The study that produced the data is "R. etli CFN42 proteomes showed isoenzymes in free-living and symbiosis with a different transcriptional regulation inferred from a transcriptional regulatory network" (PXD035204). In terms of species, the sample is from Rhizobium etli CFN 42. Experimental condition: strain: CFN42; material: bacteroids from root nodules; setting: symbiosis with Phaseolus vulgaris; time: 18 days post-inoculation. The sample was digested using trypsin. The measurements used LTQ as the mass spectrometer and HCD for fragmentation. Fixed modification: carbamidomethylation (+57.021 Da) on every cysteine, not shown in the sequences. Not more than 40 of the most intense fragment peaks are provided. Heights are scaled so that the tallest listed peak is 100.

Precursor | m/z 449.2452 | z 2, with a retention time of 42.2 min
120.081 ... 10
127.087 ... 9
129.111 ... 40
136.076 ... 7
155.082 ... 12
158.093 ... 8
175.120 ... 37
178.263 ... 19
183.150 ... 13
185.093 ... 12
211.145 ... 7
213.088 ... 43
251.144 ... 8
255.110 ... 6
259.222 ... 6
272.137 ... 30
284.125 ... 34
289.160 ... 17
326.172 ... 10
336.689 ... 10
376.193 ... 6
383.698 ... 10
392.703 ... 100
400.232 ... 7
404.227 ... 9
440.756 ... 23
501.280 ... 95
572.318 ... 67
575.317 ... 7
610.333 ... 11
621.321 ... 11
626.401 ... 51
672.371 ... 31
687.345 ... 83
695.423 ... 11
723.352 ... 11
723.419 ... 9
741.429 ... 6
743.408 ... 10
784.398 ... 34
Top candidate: LPDAPAGTR
Match probability: 99%
Share of listed intensity explained: 61%
Bonds covered: 6 of 8
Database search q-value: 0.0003
Protein: 3-methylmercaptopropionyl-CoA dehydrogenase (RHE_CH00905, Q2KBS0)
Residues: 214-222
Taxon: Rhizobium etli
Measured neutral mass: 896.476 Da
Stretches of unproven order: A6-T8
Fragment ions: y8(2+) 392.70, y5 501.28, y7 687.35, y6 572.32, int PD 213.09, y1 175.12, int PDA 284.13, y8 784.40, a2 183.15, int PD-28 185.09, b3 326.17, y8-18(2+) 383.70, y4 404.23, y1-17 158.09, y5(2+) 251.14, b2 211.15
Looks chimeric with: RDPALGLR (2+, m/z 449.27): b2 272.14, b6 610.33, y6 626.40, b7 723.42, y7 741.43